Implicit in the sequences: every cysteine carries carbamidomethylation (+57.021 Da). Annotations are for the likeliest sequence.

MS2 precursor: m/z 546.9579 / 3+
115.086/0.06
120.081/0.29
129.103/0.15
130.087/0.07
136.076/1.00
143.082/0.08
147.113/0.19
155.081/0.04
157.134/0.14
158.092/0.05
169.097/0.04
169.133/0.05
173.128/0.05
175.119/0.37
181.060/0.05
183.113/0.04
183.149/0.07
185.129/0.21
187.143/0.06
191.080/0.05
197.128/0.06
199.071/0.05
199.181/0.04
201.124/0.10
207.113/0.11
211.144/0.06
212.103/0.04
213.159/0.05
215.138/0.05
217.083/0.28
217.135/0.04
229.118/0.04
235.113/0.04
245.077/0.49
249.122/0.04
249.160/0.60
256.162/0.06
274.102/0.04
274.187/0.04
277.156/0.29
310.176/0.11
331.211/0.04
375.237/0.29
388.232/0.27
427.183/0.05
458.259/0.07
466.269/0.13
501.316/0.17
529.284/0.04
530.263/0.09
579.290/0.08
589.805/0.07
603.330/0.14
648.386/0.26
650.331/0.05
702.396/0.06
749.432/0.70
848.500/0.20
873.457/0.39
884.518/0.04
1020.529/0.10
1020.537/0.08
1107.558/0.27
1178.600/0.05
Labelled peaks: imm Y at 136.076 | a2 at 249.160 | y8 at 873.457 | b2 at 277.156 | imm F at 120.081 | y10 at 1107.558 | int(LA) at 185.129 | y1 at 147.113 | y1-H2O at 129.103 | int(LA-CO) at 157.134 | y5 at 603.330 | y4 at 466.269 | y2 at 310.176 | y9 at 1020.529 | int(AA) at 143.082 | y1-NH3 at 130.087 | y11++ at 589.805 | y6 at 702.396 | int(AA-CO) at 115.086 | y11 at 1178.600
Top hit: YLLAASFGNVHGVYK
Confidence: 99%
PTMs: none
Elemental formula: C78H115N19O20
Monoisotopic mass: 1637.8566 Da
Precursor error: -2.9 ppm
Explained intensity: 47%
Cleavages seen: 10 of 14
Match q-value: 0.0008
Protein match: Fructose-bisphosphate aldolase (fba2, A0ABY3Z4Z8)
Location: 202-216
Species: Streptomyces rimosus
Order not shown by the fragments: Y1-L2, L3-A4, G8-N9, G12-V13

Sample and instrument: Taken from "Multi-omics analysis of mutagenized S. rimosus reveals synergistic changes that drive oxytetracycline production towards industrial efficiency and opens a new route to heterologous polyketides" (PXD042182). Source organism: Streptomyces rimosus subsp. rimosus. Proteins were cut into peptides with trypsin. What were the spectra measured on? Q Exactive HF. Note that fragments of known charge are reported as if singly charged.